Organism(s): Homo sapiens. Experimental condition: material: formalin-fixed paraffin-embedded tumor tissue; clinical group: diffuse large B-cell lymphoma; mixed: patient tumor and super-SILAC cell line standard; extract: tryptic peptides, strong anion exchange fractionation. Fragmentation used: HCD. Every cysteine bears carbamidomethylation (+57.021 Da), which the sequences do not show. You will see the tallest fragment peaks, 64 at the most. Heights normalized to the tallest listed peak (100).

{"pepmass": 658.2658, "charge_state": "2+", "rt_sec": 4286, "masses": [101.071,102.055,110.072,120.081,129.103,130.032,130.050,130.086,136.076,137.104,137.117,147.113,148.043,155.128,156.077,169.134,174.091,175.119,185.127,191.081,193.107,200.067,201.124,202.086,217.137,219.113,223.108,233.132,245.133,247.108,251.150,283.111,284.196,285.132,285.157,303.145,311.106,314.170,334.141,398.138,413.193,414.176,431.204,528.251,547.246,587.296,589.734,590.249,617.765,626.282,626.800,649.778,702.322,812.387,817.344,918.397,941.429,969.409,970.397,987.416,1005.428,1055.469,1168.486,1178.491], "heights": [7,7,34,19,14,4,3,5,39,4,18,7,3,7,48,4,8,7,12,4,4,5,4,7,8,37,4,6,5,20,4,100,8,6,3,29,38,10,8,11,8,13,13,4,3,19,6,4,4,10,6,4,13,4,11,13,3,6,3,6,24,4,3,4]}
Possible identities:
1) M[Oxidation]YSTDDGVQFH [near certain, 99%]
PTMs: oxidation on M1; Formula: C56H78N14O21S; Calculated mass: 1314.5187 Da; Intensity explained: 63%; Bond coverage: 9 of 10; Protein's organism: Homo sapiens; Measured neutral mass: 1314.517 Da; Order not fixed by the main ion series: G7-V8
Peak labels: y1 at 156.08, y2 at 303.15, y3 at 431.20, y5 at 587.30, y6 at 702.32, y7 at 817.34, y8 at 918.40, y9 at 1005.43, y10 at 1168.49, b2 at 311.11, b3 at 398.14, y3-H2O at 413.19, y3-NH3 at 414.18, y9-H2O at 987.42, b2-CH4SO at 247.11, b3-CH4SO at 334.14, a2 at 283.11, int(GVQ) at 285.16, Q immonium at 101.07, H immonium at 110.07, F immonium at 120.08, Y immonium at 136.08